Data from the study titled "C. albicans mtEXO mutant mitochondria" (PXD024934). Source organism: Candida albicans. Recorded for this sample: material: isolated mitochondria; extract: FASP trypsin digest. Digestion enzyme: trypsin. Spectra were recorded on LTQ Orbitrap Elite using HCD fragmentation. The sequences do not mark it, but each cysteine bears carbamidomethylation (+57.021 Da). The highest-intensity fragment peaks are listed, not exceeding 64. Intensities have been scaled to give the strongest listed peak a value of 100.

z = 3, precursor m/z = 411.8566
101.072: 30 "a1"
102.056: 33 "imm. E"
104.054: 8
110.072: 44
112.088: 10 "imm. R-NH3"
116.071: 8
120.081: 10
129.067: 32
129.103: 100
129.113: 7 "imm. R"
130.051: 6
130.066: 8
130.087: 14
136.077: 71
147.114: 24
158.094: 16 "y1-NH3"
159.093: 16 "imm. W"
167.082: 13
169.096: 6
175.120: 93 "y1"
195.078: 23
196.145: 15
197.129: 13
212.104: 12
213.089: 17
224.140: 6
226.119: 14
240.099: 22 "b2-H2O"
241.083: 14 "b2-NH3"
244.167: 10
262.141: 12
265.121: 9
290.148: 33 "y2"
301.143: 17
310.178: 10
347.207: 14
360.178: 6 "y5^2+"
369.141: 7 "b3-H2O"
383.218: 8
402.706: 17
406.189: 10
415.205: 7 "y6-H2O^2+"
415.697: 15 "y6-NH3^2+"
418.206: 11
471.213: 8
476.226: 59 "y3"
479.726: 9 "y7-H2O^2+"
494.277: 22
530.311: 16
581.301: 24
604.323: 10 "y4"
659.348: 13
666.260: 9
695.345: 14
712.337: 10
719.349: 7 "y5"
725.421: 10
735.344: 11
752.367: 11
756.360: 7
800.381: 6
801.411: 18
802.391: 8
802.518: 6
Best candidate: QEEQDKWDR
Estimated confidence: secure, 99%
Formula: C51H76N16O20 | Monoisotopic mass: 1232.5422 Da | Bond coverage: 5 of 8 | Protein: Amino acid transporter (GNP1, Q59RL1) | Location: 557-565 | Observed mass: 1232.548 Da
Another precursor seems to contribute: AGNSFTAR [z=2] - b2 = 129.067, y3 = 347.207, y4 = 494.277, y6 = 695.345, y7 = 752.367